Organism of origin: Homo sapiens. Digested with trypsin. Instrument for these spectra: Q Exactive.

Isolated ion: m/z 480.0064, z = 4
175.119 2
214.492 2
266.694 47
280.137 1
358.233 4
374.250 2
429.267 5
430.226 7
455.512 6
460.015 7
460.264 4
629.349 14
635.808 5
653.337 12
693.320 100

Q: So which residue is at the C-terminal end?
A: R, arginine.

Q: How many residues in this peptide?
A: Residues: 11.

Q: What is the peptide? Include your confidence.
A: (tmt)-QAAEY(ph)REIDK(tmt)R
Confidence: high, 99%
Next best: none close

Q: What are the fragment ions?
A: {"y1": 175.119, "y2++": 266.694, "b1": 358.233, "b2": 429.267, "y7+++": 430.226, "prec-H3PO4++++": 455.512, "b4": 629.349, "b8++": 635.808, "b9++": 693.320}

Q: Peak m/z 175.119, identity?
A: The peak at m/z 175.119 belongs to y1, i.e. the last residue (R), charge 1+.